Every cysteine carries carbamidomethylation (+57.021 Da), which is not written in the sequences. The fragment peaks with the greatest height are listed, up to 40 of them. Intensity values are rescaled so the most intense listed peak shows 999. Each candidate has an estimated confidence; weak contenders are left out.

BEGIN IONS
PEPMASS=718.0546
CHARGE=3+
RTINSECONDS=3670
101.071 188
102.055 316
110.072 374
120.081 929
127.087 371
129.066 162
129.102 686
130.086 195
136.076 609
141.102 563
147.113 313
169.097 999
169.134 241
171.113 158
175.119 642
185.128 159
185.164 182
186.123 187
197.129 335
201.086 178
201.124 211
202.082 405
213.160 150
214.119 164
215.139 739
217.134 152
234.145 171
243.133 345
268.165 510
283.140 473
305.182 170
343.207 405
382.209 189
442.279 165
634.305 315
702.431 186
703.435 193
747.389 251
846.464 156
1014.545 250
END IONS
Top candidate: ELVNSPANVLTPAVLAEEASK
Confidence: very likely
Mods: none
Calculated mass: 2151.1423 Da
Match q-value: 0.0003
Neutral mass: 2151.142 Da
Order not shown by the fragments: E1-L2, V3-T11, P12-A13, A16-E18
Assigned peaks:
147.11,y1 +K
234.15,y2 +S
305.18,y3 +A
634.31,y6 +AEE
747.39,y7 +L
846.46,y8 +V
1014.55,y10 +PA
243.13,b2 +EL
129.10,y1-H2O
130.09,y1-NH3
102.06,a1
215.14,a2
268.17,internal PAV
283.14,internal PAN
382.21,internal PANV

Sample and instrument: The proteins had been digested by trypsin. Note that fragmentation was by HCD.